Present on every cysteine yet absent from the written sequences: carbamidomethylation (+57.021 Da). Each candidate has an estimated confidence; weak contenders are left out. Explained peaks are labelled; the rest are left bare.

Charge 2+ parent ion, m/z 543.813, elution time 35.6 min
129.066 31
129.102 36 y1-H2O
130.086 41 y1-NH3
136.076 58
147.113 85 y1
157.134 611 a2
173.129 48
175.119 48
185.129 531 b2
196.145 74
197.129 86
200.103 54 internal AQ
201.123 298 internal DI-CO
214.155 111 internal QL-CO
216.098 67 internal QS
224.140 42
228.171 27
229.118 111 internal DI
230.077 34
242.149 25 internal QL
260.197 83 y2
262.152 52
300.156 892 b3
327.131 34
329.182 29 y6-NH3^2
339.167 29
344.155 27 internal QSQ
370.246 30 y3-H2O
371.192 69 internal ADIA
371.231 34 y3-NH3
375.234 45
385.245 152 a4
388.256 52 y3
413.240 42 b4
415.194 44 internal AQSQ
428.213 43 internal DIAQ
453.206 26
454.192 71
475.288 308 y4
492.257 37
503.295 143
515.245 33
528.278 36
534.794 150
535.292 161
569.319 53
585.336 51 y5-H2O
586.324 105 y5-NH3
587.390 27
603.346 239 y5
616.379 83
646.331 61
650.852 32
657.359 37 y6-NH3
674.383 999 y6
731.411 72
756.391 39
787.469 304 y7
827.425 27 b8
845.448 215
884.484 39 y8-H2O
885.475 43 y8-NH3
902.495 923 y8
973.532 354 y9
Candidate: LADIAQSQLK
Est. probability: 99%
PTMs: none
Protein match: Mediator of RNA polymerase II transcription subunit 21 (MED21, Q13503)
Order not fixed by the main ion series: none

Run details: Biological source: Homo sapiens. Fragmentation was done with HCD.